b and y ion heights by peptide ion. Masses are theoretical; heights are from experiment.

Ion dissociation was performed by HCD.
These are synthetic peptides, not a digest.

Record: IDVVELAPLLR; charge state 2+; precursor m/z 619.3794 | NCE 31
(175.119, 5%) (y1),(229.118, 50%) (b2),(288.203, 1%) (y2),(328.187, 63%) (b3),(427.255, 8%) (b4),(455.790, 2%) (y8²⁺),(498.340, 44%) (y4),(556.298, 9%) (b5),(569.377, 53%) (y5),(669.382, 2%) (b6)
(682.461, 54%) (y6),(811.504, 100%) (y7),(910.572, 55%) (y8),(1009.640, 12%) (y9),(1124.667, 10%) (y10)

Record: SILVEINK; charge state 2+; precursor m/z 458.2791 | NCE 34
(147.113, 15%) (y1),(201.123, 69%) (b2),(261.156, 65%) (y2),(314.207, 16%) (b3),(358.221, 2%) (y6²⁺),(374.240, 39%) (y3),(503.282, 52%) (y4),(602.351, 57%) (y5),(715.435, 100%) (y6)

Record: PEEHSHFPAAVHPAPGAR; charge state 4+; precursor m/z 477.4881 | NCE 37
(175.119, 10%) (y1),(200.619, 7%) (y4²⁺),(227.103, 5%) (b2),(284.664, 7%) (y6²⁺),(303.178, 4%) (y3),(353.193, 9%) (y7²⁺),(356.145, 4%) (b3),(359.151, 10%) (b6²⁺),(400.230, 58%) (y4),(432.685, 10%) (b7²⁺)
(471.267, 15%) (y5),(473.764, 5%) (y10²⁺),(481.212, 5%) (b8²⁺),(493.204, 4%) (b4),(516.730, 13%) (b9²⁺),(522.291, 12%) (y11²⁺),(568.320, 100%) (y6),(580.236, 6%) (b5),(705.379, 19%) (y7),(717.295, 11%) (b6)
(804.448, 3%) (y8),(864.363, 12%) (b7),(875.485, 4%) (y9),(946.522, 1%) (y10),(1043.574, 5%) (y11),(1103.490, 5%) (b10),(1202.559, 4%) (b11)

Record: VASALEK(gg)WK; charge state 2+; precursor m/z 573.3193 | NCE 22
(147.113, 32%) (y1),(171.113, 59%) (b2),(258.145, 20%) (b3),(329.182, 12%) (b4),(333.192, 20%) (y2),(442.266, 21%) (b5),(488.267, 99%) (y7²⁺),(523.785, 34%) (y8²⁺),(704.373, 59%) (y4),(813.446, 17%) (b7)
(817.457, 59%) (y5),(975.526, 100%) (y7),(999.526, 28%) (b8)

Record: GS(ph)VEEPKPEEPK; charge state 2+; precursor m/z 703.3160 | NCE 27
(147.113, 5%) (y1),(244.166, 96%) (y2),(373.208, 6%) (y3),(412.729, 6%) (y7²⁺),(453.138, 5%) (b4),(541.772, 13%) (y9²⁺),(591.306, 10%) (y10²⁺),(599.304, 32%) (y5),(727.398, 4%) (y6),(824.451, 100%) (y7)
(953.494, 24%) (y8),(1082.536, 21%) (y9),(1162.466, 10%) (b10)

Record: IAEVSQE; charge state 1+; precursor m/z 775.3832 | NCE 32
(185.128, 52%) (b2),(276.119, 18%) (y2),(314.171, 100%) (b3),(363.151, 23%) (y3),(413.239, 14%) (b4),(462.219, 5%) (y4),(500.271, 5%) (b5),(628.330, 3%) (b6)

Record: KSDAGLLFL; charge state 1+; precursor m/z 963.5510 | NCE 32
(216.134, 3%) (b2),(279.170, 8%) (y2),(331.161, 14%) (b3),(392.254, 2%) (y3),(402.198, 12%) (b4),(459.220, 17%) (b5),(572.304, 95%) (b6),(633.397, 1%) (y6),(685.388, 100%) (b7),(832.456, 54%) (b8)

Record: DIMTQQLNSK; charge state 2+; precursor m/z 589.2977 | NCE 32
(147.113, 23%) (y1),(229.118, 83%) (b2),(234.145, 20%) (y2),(348.188, 34%) (y3),(359.198, 1%) (y6²⁺),(360.159, 12%) (b3),(409.722, 8%) (y7²⁺),(461.206, 7%) (b4),(461.272, 28%) (y4),(475.242, 7%) (y8²⁺)
(589.330, 75%) (y5),(717.389, 36%) (y6),(818.437, 100%) (y7),(830.408, 2%) (b7),(949.477, 93%) (y8)